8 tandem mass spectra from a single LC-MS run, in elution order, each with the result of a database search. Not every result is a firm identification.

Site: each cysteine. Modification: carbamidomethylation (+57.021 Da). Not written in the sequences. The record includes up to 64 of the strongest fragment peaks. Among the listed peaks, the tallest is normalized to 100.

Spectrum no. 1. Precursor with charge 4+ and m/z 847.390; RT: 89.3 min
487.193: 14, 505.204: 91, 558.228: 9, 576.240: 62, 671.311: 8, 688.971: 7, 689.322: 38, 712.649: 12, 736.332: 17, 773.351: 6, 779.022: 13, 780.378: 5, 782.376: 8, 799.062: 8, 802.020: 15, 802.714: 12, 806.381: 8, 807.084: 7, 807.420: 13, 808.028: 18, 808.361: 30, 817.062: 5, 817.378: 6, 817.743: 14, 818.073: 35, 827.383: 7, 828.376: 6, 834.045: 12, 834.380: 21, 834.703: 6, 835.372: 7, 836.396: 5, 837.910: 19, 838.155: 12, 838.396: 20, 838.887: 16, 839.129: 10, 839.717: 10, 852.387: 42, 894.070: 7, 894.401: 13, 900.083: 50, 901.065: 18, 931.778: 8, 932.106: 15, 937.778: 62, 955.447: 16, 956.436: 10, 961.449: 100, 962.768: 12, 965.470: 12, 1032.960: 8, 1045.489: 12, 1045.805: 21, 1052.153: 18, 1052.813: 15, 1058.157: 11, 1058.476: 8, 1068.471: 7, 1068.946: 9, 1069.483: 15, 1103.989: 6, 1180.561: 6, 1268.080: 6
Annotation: 505.204 -> y4 | 576.240 -> y5 +A | 689.322 -> y6 +I | 852.387 -> y7 +Y | 965.470 -> y8 +L | 1180.561 -> y10 +QS | 1058.476 -> y21²⁺ | 808.361 -> y32⁴⁺ | 782.376 -> b14²⁺ | 1032.960 -> b21²⁺ | 688.971 -> b21³⁺ | 1068.471 -> b22²⁺ +A | 712.649 -> b22³⁺ | 1103.989 -> b23²⁺ +A | 736.332 -> b23³⁺ | 779.022 -> b24³⁺ +Q | 808.028 -> b25³⁺ +S | 1268.080 -> b26²⁺ +L | 900.083 -> b27³⁺ +Y | 937.778 -> b28³⁺ +I | 961.449 -> b29³⁺ +A | 1045.489 -> b31³⁺ +N[Deamidated]H | 835.372 -> y7-NH3 | 487.193 -> b4-NH3 | 773.351 -> b14-H2O²⁺
Top candidate: RAEM[Oxidation]NGLAAQGRYEGSGDGGAAAQSLYIAN[Deamidated]HAY - 0.85; else none of these - 0.15
Bond coverage: 13 of 32 | Protein: Fructose-bisphosphate aldolase C (Aldoc, P05063) | Position in protein: 331-363

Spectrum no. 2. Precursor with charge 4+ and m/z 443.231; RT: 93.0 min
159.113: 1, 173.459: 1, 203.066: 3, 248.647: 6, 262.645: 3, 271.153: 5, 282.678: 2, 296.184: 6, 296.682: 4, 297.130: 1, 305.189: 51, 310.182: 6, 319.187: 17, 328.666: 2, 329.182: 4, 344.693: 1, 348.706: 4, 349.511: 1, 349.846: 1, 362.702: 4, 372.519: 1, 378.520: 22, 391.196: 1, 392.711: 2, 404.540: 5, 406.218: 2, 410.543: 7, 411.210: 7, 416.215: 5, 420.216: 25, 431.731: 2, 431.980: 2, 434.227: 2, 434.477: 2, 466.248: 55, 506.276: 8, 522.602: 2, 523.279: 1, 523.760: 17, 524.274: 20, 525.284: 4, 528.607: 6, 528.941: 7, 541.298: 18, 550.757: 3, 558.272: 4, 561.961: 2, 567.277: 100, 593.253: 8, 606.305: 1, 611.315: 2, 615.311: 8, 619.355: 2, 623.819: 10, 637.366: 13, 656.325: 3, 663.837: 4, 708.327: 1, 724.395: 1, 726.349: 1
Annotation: 541.298 -> y5 | 271.153 -> y5²⁺ | 656.325 -> y6 +D | 328.666 -> y6²⁺ | 392.711 -> y7²⁺ +K | 466.248 -> y8²⁺ +F | 523.760 -> y9²⁺ +D | 349.511 -> y9³⁺ | 567.277 -> y10²⁺ +S | 378.520 -> y10³⁺ | 623.819 -> y11²⁺ +I | 416.215 -> y11³⁺ | 528.607 -> y14³⁺ +HSL | 262.645 -> b5²⁺ | 637.366 -> b6 +I | 319.187 -> b6²⁺ | 724.395 -> b7 +S | 362.702 -> b7²⁺ | 420.216 -> b8²⁺ +D | 615.311 -> b11²⁺ +FKD | 410.543 -> b11³⁺ | 663.837 -> b12²⁺ +P | 329.182 -> y3-H2O | 558.272 -> y10-H2O²⁺ | 506.276 -> b5-H2O | 619.355 -> b6-H2O | 310.182 -> b6-H2O²⁺ | 411.210 -> b8-H2O²⁺ | 606.305 -> b11-H2O²⁺ | 159.113 -> a2 | 203.066 -> int. SD | 391.196 -> int. DFK | 349.846 -> y9³⁺ iso1 | 528.941 -> y14³⁺ iso1
Top candidate: SVHSLISDFKDPPT[Formyl]AK - 0.85; else none of these - 0.15
Bond coverage: 9 of 15 | Protein: Syntaxin-binding protein 1 (Stxbp1, O08599) | Position in protein: 83-98

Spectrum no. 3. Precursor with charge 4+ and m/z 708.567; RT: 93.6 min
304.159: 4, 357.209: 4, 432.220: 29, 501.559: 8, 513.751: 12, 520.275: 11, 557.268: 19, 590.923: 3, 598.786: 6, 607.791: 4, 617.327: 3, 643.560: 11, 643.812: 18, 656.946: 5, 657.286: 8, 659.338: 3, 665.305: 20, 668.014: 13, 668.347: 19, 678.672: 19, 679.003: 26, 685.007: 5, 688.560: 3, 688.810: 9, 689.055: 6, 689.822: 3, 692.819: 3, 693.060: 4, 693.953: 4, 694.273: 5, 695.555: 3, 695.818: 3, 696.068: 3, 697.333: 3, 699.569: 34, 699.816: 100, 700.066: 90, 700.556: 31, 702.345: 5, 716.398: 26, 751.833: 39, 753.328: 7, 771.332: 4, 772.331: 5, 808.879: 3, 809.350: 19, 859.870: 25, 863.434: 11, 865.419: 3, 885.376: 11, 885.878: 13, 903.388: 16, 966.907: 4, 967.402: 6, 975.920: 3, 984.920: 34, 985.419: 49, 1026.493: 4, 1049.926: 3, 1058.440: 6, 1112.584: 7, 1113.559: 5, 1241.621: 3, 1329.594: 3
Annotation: 751.833 -> y12²⁺ | 501.559 -> y12³⁺ | 809.350 -> y13²⁺ +D | 859.870 -> y14²⁺ +T | 903.388 -> y15²⁺ +S | 984.920 -> y16²⁺ +Y | 656.946 -> y16³⁺ | 1058.440 -> y17²⁺ +M[Oxidation] | 771.332 -> y19³⁺ +PV | 357.209 -> b3 +KVE | 520.275 -> b4 +Y | 617.327 -> b5 +P | 716.398 -> b6 +V | 863.434 -> b7 +M[Oxidation] | 432.220 -> b7²⁺ | 1026.493 -> b8 +Y | 513.751 -> b8²⁺ | 557.268 -> b9²⁺ +S | 607.791 -> b10²⁺ +T | 1329.594 -> b11 +D | 665.305 -> b11²⁺ | 975.920 -> y16-H2O²⁺ | 1049.926 -> y17-NH3²⁺ | 598.786 -> b10-H2O²⁺ | 657.286 -> y16³⁺ iso1 | 985.419 -> y16²⁺ iso1
Top candidate: KVEYPVM[Oxidation]YSTDPENGHMFNCIQR - 0.90
Bond coverage: 9 of 22 | Protein: Glutathione S-transferase 3, mitochondrial (Mgst3, Q9CPU4) | Position in protein: 37-59

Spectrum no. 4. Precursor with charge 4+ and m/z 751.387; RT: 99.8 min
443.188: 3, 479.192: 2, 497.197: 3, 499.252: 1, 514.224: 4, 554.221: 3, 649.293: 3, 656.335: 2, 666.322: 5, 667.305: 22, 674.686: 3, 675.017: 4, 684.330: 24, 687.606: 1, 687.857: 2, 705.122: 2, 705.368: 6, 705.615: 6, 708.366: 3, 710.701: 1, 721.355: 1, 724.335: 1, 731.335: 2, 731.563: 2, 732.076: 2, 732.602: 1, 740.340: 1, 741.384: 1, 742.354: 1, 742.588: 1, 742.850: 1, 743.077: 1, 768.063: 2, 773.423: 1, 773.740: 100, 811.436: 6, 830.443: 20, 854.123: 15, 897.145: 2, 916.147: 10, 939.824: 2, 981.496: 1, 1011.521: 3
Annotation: 1011.521 -> y21²⁺ | 674.686 -> y21³⁺ | 708.366 -> y22³⁺ +T | 741.384 -> y23³⁺ +V | 773.740 -> y24³⁺ +P | 811.436 -> y25³⁺ +L | 830.443 -> y26³⁺ +G | 854.123 -> y27³⁺ +A | 897.145 -> y28³⁺ +E | 916.147 -> y29³⁺ +G | 939.824 -> y30³⁺ +A | 705.122 -> y30⁴⁺ | 443.188 -> b5 | 514.224 -> b6 +A | 684.330 -> b8 +GL | 981.496 -> b11 +PVT | 497.197 -> b6-NH3 | 554.221 -> b7-NH3 | 666.322 -> b8-H2O | 667.305 -> b8-NH3 | 656.335 -> a8 | 675.017 -> y21³⁺ iso1
Top candidate: NAAGEAGLPVTPGSGPWGSAASLGR[Methyl]GRPGGQR - 0.15; else NAAGEAGLPVTPGSGPWGSAASLGRGR[Methyl]PGGQR - 0.15; else none of these - 0.70
The site of the modification is ambiguous.

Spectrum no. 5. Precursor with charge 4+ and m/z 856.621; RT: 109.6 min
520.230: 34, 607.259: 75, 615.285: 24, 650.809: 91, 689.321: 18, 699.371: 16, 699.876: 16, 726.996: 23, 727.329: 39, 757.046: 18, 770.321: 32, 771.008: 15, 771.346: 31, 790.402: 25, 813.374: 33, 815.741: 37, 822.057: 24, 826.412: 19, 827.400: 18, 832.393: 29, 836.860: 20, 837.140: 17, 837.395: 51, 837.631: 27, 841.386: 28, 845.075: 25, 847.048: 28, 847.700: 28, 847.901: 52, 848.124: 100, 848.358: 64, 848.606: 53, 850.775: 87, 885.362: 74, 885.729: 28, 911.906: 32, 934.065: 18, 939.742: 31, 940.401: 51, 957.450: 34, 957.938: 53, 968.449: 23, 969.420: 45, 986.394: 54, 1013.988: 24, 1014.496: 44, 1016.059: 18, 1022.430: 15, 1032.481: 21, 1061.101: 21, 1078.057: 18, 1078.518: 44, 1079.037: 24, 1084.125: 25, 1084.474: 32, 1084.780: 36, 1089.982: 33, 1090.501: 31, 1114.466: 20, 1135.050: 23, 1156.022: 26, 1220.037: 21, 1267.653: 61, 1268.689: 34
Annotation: 520.230 -> y4 | 607.259 -> y5 +S | 770.321 -> y6 +Y | 885.362 -> y7 +D | 986.394 -> y8 +T | 1114.466 -> y9 +Q | 837.395 -> b8 | 911.906 -> b16²⁺ | 968.449 -> b17²⁺ +L | 1032.481 -> b18²⁺ +Q | 1089.982 -> b19²⁺ +D | 726.996 -> b19³⁺ | 813.374 -> b21³⁺ +MQ | 847.048 -> b22³⁺ +T | 939.742 -> b24³⁺ +DY | 727.329 -> b19³⁺ iso1
Top candidate: RVSQGHN[Deamidated]GDLYFSNVM[Oxidation]LQDMQTDYSCNAR - 0.80; else RVSQGHNGDLYFSN[Deamidated]VM[Oxidation]LQDMQTDYSCNAR - 0.05; else none of these - 0.15
The site of the modification is ambiguous.
Protein: Neurofascin (Nfasc, Q810U3) | Position in protein: 188-216

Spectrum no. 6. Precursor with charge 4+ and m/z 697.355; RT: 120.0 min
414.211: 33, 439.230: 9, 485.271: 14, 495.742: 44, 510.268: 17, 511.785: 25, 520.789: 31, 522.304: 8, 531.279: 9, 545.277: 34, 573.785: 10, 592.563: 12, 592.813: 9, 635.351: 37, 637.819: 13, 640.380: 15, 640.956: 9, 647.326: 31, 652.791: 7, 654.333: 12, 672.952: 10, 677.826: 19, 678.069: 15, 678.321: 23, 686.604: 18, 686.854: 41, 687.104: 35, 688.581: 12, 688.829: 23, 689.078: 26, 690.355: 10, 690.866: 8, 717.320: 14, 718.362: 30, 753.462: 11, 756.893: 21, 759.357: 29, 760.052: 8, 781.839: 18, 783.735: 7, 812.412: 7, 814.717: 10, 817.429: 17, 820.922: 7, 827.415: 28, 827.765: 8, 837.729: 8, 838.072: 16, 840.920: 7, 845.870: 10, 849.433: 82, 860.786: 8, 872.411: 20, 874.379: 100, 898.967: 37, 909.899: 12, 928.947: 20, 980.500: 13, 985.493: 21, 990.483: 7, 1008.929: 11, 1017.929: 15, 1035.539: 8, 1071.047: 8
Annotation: 439.230 -> y3 +YTR | 510.268 -> y4 +A | 647.326 -> y5 +H | 718.362 -> y6 +A | 817.429 -> y7 +V | 522.304 -> y9²⁺ +LL | 635.351 -> y11²⁺ +PE | 756.893 -> y13²⁺ +NE | 820.922 -> y14²⁺ +Q | 849.433 -> y15²⁺ +G | 898.967 -> y16²⁺ +V | 980.500 -> y17²⁺ +Y | 827.765 -> y21³⁺ | 860.786 -> y22³⁺ +V | 690.355 -> b5 | 827.415 -> b6 +H | 414.211 -> b6²⁺ | 990.483 -> b7 +Y | 495.742 -> b7²⁺ | 545.277 -> b8²⁺ +V | 573.785 -> b9²⁺ +G | 637.819 -> b10²⁺ +Q | 759.357 -> b12²⁺ +NE | 872.411 -> b14²⁺ +PE | 928.947 -> b15²⁺ +L | 985.493 -> b16²⁺ +L | 690.866 -> y12-H2O²⁺ | 812.412 -> y14-NH3²⁺ | 840.920 -> y15-NH3²⁺
Top candidate: [Carbamyl]-YVDRIHYVGQNEPELLVAHAYTR - 0.45; else none of these - 0.55

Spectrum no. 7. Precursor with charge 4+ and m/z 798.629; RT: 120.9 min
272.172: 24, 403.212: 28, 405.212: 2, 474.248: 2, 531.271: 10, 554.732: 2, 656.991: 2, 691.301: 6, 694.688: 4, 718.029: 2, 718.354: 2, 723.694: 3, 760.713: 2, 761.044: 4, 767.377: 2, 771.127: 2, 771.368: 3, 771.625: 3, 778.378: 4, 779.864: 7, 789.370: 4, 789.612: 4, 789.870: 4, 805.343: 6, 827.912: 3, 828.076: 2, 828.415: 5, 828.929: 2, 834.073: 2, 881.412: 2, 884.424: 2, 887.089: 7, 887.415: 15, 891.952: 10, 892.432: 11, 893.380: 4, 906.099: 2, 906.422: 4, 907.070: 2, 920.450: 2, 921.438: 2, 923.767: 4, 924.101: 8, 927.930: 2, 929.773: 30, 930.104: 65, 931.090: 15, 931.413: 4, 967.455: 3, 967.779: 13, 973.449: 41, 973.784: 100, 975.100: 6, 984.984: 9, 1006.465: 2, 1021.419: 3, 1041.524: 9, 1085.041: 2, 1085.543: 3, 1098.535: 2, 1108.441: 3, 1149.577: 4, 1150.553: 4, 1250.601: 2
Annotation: 272.172 -> y2 +PR | 403.212 -> y3 +M | 474.248 -> y4 +A | 531.271 -> y5 +G | 691.301 -> y6 +C | 805.343 -> y7 +N | 1021.419 -> y9 +ES | 1108.441 -> y10 +S | 554.732 -> y10²⁺ | 884.424 -> b8 | 778.378 -> b14²⁺ | 827.912 -> b15²⁺ +V | 891.952 -> b16²⁺ +Q | 920.450 -> b17²⁺ +G | 984.984 -> b18²⁺ +E | 656.991 -> b18³⁺ | 1041.524 -> b19²⁺ +L | 694.688 -> b19³⁺ | 1085.041 -> b20²⁺ +S | 723.694 -> b20³⁺ | 1149.577 -> b21²⁺ +E | 887.089 -> b24³⁺ +SNC | 906.099 -> b25³⁺ +G | 929.773 -> b26³⁺ +A | 973.449 -> b27³⁺ +M | 887.415 -> y16-NH3²⁺ | 1250.601 -> b12-H2O | 828.415 -> b15²⁺ iso1 | 930.104 -> b26³⁺ iso1 | 973.784 -> b27³⁺ iso1 | 1085.543 -> b20²⁺ iso1
Top candidate: TPRPMTAELAEAMRVQGELSESNCGAMPR selected as M+2 - 0.99
Bond coverage: 15 of 28 | Protein: Contactin-associated protein 1 (Cntnap1, O54991) | Position in protein: 1228-1256

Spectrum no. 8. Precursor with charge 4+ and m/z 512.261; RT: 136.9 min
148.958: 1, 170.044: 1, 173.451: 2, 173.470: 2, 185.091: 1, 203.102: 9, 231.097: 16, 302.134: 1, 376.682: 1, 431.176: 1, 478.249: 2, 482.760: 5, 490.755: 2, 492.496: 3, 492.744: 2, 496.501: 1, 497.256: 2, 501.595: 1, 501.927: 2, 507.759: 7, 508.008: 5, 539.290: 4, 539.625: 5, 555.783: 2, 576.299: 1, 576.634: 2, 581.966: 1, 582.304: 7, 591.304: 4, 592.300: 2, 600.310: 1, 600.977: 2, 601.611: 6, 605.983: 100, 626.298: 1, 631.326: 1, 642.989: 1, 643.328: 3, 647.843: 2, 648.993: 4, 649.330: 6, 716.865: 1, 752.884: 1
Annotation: 497.256 -> y4 | 626.298 -> y5 +E | 555.783 -> y9²⁺ | 591.304 -> y10²⁺ +A | 647.843 -> y11²⁺ +I | 501.595 -> y13³⁺ +AH | 539.290 -> y14³⁺ +I | 582.304 -> y15³⁺ +E | 605.983 -> y16³⁺ +A | 648.993 -> y17³⁺ +E | 231.097 -> b2 +TE | 302.134 -> b3 +A | 431.176 -> b4 +E | 376.682 -> b7²⁺ +IAH | 581.966 -> b16³⁺ | 203.102 -> a2 | 507.759 -> parent-H2O⁴⁺ | 508.008 -> parent-NH3⁴⁺ | 501.927 -> y13³⁺ iso1 | 539.625 -> y14³⁺ iso1 | 649.330 -> y17³⁺ iso1
Top candidate: TEAEIAHIALET[Formyl]LEGHQR - 0.85; else none of these - 0.15
Bond coverage: 11 of 17

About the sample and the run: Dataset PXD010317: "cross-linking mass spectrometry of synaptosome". Sample source (organism): Mus musculus. Cross-linking mass spectrometry with the MS-cleavable cross-linker DSSO was used to map protein-protein interactions and complex architecture in synaptosome and microsome fractions from mouse hippocampus and cerebellum. Each preparation was fractionated by strong cation exchange and the later, higher-charged fractions were analysed by LC-MS. Recorded for this sample: run type: fraction series; strain: C57BL/6; material: hippocampus; extract: synaptosome fraction; treatment: DSSO cross-linking; fraction: SCX fraction 18. Cleavage enzyme: trypsin. How were the spectra acquired? On LTQ Orbitrap Elite, using CID.